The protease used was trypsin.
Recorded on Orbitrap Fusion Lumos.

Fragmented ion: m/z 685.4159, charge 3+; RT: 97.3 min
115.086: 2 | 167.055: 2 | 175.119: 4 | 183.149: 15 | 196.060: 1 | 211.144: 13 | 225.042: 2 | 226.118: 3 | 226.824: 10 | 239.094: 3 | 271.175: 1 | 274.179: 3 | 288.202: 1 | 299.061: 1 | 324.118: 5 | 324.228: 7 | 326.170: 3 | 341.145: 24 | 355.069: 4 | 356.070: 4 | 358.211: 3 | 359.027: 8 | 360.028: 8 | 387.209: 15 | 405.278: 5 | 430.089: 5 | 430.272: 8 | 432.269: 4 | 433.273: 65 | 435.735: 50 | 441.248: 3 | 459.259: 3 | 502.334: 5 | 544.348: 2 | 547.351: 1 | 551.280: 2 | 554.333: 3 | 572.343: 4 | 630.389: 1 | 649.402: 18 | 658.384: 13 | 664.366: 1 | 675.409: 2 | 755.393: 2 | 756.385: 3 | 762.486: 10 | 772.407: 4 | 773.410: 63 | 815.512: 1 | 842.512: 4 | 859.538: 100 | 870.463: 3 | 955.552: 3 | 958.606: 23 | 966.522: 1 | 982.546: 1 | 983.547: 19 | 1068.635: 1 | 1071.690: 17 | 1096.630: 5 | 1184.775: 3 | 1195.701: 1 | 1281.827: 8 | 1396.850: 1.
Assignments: y1 175.119, y2 288.202, y4 502.334, y5 649.402, y6 762.486, y7 859.538, y7++ 430.272, y8 958.606, y9 1071.690, y10 1184.775, y11 1281.827, y12 1396.850, b1 433.273, b3 658.384, b4 773.410, b5 870.463, b6 983.547, b7 1096.630, b8 1195.701, y2-NH3 271.175, y7-NH3 842.512, b4-H2O 755.393, b4-NH3 756.385, b6-NH3 966.522, a1 405.278, a3 630.389, a6 955.552, a7 1068.635, internal PL-CO 183.149, internal PL 211.144, internal PQ 226.118, internal PLL 324.228, internal DPL 326.170, internal PQD 341.145, internal PLF 358.211, internal PLFT 459.259, internal PQDPL 551.280, internal PLFTL 572.343, internal PQDPLL 664.366
Possible sequences:
#1 [TMTpro]-QPQDPLLVPLFTLIR: 0.99
Modified residues: a TMTpro tag on the N-terminus | Monoisotopic mass: 2053.2260 Da | Precursor error: -0.1 ppm | Cleavages seen: 12 of 14